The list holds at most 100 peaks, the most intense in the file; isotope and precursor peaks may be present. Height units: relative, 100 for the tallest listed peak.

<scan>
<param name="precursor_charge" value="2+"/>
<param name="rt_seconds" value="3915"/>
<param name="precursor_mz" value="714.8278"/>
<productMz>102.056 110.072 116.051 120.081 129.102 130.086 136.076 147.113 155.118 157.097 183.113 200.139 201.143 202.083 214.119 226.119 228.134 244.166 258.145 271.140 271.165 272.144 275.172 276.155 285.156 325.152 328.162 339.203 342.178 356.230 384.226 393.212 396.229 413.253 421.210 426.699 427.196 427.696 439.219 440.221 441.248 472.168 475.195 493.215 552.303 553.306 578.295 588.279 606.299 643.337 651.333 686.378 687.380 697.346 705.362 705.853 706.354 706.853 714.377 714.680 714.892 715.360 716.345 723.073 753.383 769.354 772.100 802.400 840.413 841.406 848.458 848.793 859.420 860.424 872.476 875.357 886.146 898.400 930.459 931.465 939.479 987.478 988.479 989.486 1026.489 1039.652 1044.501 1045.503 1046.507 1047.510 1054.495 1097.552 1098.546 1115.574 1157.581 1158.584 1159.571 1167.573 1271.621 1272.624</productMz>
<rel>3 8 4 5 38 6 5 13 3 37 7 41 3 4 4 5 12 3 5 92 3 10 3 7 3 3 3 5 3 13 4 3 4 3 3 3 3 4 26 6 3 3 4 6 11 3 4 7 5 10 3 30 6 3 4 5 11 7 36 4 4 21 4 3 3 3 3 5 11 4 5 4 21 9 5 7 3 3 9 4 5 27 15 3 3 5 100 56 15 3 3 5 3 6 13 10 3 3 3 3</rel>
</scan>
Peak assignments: 147.113 is y1 +K, 753.383 is y7, 840.413 is y8 +S, 939.479 is y9 +V, 1097.552 is y11 +GT, 129.102 is y1-H2O, 130.086 is y1-NH3, 472.168 is b5-H2O, 102.056 is imm. E, 120.081 is imm. F, 1098.546 is y11 iso1
Interpretation: DSEGTVSFLSDSGK [90%]
PTMs: none; Elemental formula: C59H93N15O26; Precursor mass error: -0.4 ppm; Intensity explained: 10%; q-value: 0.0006; Protein match: cGMP-specific 3',5'-cyclic phosphodiesterase (Pde5a, Q8CG03); Position in protein: 107-120; Neutral mass: 1427.641 Da

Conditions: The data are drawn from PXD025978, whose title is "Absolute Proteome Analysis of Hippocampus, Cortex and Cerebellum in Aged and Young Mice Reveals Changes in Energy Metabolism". Sample organism: Mus musculus. Sample details: strain: C57BL/10J; extract: SDS lysate, MED FASP LysC and trypsin digest. For digestion, trypsin was used. Mass spectrometer: Q Exactive HF. Fragmentation method: HCD.